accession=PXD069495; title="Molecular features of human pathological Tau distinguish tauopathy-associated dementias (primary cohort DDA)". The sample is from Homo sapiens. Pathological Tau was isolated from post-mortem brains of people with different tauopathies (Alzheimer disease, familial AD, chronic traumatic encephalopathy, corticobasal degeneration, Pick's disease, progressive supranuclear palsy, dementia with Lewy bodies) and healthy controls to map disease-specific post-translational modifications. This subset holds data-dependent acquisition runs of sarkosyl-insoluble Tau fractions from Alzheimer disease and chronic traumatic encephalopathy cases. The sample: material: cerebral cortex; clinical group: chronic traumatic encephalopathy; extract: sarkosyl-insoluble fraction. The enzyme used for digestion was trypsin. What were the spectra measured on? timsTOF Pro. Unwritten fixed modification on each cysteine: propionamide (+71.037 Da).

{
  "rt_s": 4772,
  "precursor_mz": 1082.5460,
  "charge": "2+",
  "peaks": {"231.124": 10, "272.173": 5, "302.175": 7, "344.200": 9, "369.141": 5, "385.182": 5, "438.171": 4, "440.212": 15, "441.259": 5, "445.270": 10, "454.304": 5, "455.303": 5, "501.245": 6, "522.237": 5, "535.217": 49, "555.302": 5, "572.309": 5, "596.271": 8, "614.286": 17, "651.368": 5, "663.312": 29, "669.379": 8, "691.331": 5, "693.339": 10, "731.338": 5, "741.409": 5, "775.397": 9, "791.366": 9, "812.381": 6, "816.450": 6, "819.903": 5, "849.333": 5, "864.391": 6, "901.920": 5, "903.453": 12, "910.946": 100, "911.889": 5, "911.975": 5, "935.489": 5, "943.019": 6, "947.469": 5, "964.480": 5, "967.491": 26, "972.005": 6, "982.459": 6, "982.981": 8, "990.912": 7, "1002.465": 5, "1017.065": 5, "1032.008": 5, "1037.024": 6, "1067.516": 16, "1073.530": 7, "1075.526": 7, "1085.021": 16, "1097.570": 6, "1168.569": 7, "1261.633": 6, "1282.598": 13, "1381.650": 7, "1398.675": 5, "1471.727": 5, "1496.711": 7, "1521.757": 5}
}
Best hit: MVIPGGIDVNTYLQKPSQGM(ox) [75%] / MVIPGGIDVNTYLQKP(ox)SQGM [25%]
The doubt is over which residue is modified.
From protein: Dihydropyrimidinase-related protein 1 (CRMP1, Q14194)
Protein positions: 64-83
Organism: Homo sapiens
Assignments, taking the likeliest candidate: 344.200 -> b3, 438.171 -> y4, 440.212 -> int(PGGID), 441.259 -> b4, 535.217 -> y5, 555.302 -> b6, 663.312 -> y6, 691.331 -> y12++, 791.366 -> y7, 910.946 -> y17++, 935.489 -> y18-CH4SO++, 967.491 -> y18++, 1067.516 -> y9, 1073.530 -> precursor-H2O++, 1097.570 -> b11, 1168.569 -> y10, 1282.598 -> y11, 1496.711 -> y13